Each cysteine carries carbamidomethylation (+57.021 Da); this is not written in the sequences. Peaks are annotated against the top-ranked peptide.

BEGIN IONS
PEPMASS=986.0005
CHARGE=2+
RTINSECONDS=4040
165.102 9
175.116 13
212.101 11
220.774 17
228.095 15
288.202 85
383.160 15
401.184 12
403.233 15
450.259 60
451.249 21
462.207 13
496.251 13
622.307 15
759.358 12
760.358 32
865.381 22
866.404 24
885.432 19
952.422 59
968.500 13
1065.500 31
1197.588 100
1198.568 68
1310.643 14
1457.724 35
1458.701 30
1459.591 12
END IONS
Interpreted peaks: [(175.12, "y1"), (288.20, "y2"), (403.23, "y3"), (885.43, "y8"), (1197.59, "y11"), (1457.72, "y13"), (401.18, "b4"), (383.16, "b4-H2O"), (496.25, "b5-H2O"), (968.50, "b9-NH3"), (212.10, "internal PN")]
Top hit: GNQTIFLPNTPNGVDDIR
Match probability: 0.90
PTMs: none
Molecular formula: C85H135N25O29
Calculated monoisotopic mass: 1969.9858 Da
Precursor mass error: +0.4 ppm
Share of listed intensity explained: 42%
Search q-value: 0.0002
Protein: SPFH domain/Band 7 family (SP_2156, A0A0H2US83)
Residues: 245-262

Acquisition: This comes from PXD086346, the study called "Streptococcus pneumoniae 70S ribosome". The analysed material came from Streptococcus pneumoniae TIGR4. Digestion: trypsin. Instrument = Q Exactive HF.